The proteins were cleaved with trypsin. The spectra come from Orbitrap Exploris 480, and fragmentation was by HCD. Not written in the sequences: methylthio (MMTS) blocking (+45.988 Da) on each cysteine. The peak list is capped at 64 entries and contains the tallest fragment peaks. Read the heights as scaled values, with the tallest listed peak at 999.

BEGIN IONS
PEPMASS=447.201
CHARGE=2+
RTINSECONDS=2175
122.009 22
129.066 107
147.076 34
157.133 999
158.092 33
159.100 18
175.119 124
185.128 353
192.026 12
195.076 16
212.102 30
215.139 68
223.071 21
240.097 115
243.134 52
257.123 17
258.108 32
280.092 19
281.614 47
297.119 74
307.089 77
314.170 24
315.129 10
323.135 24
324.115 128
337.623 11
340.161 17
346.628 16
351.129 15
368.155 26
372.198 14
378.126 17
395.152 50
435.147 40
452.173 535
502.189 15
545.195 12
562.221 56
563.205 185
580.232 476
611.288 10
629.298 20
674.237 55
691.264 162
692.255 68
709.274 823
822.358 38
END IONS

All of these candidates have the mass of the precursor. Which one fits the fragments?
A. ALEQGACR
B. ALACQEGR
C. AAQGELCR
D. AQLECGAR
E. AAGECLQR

A, ALEQGACR. Matching the b and y ions to the spectrum gives 9 for A, 4 for B, 3 for C, 3 for D and 2 for E.

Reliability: 99%
Marked peaks:
175.119  y1 +R
324.115  y2 +C
395.152  y3 +A
452.173  y4 +G
580.232  y5 +Q
709.274  y6 +E
822.358  y7 +L
185.128  b2 +AL
314.170  b3 +E
158.092  y1-NH3
307.089  y2-NH3
378.126  y3-NH3
435.147  y4-NH3
563.205  y5-NH3
691.264  y6-H2O
346.628  y6-NH3++
157.133  a2
129.066  int GA
215.139  int LE-CO
240.097  int EQ-H2O
243.134  int LE
257.123  int QGA
258.108  int EQ
297.119  int EQG-H2O
315.129  int EQG